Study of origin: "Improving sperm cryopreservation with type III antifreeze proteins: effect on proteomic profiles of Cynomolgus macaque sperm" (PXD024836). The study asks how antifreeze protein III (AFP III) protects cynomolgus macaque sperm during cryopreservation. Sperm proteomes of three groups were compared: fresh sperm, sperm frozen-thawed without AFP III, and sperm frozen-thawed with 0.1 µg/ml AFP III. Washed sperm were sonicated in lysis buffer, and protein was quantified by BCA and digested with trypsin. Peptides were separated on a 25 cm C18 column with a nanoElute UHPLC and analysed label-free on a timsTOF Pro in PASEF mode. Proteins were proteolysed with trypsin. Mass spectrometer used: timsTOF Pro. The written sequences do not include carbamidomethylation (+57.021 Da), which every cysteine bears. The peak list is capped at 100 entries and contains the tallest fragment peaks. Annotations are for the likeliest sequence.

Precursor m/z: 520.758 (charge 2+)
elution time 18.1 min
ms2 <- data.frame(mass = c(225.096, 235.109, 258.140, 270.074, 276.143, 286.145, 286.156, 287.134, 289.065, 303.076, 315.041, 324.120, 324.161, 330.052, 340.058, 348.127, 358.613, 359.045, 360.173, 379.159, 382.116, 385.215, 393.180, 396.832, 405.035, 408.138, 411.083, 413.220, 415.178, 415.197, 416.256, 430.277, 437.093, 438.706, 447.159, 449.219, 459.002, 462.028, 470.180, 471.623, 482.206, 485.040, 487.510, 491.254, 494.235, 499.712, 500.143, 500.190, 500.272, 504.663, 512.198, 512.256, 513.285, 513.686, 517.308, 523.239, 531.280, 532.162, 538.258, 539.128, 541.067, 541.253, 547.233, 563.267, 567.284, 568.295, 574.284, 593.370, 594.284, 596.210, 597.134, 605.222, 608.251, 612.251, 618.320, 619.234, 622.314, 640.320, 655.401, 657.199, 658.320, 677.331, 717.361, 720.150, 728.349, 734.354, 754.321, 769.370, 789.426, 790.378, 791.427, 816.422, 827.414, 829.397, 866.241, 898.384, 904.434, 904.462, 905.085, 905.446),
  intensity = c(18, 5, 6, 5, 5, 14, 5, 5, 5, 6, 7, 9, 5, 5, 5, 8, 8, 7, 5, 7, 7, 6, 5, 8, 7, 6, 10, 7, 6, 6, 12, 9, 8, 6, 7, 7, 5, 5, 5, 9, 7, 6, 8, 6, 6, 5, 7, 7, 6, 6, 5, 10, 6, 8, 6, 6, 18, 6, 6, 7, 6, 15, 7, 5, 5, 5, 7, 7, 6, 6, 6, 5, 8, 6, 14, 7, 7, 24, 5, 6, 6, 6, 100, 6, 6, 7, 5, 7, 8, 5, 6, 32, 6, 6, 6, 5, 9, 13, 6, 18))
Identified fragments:
| m/z | ion |
|---|---|
| 717.36 | y6 |
| 816.42 | y7 |
| 531.28 | y5 |
| 225.10 | b2 |
| 286.15 | y3-NH3 |
| 416.26 | y4 |
| 324.16 | b3 |
Call: SHVWDIAGR
Estimated probability: 90%
Monoisotopic mass: 1039.5199 Da; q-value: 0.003